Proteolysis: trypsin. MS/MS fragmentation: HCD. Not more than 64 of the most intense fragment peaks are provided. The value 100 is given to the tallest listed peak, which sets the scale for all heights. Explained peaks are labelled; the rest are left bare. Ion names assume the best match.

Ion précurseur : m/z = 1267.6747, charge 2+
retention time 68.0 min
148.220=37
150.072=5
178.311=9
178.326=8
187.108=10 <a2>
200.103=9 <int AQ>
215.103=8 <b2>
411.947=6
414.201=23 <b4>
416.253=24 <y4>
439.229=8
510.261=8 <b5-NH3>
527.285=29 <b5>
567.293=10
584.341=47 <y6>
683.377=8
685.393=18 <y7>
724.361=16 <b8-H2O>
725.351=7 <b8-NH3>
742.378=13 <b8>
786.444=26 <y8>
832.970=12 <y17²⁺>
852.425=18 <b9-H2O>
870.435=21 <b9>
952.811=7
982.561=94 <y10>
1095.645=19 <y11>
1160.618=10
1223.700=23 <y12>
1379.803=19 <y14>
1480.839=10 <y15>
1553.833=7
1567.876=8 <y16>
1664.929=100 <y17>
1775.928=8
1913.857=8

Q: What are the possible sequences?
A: DVAQLGGTQPSTGVQLPVTTPAPTAK (almost certain, 99%)

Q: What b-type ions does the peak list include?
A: b2, b4, b5, b8 and b9.

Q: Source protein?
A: FGENESH: predicted gene_12.300 protein (FGENESH: predicted gene_12.300, A0A0K3CKW6, Rhodotorula toruloides), residues 262 to 287; the same sequence is also encoded elsewhere (other genes: 1).

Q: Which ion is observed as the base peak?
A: Identity of m/z 1664.929: y17 - the last 17 residues (PSTGVQLPVTTPAPTAK), charge 1+.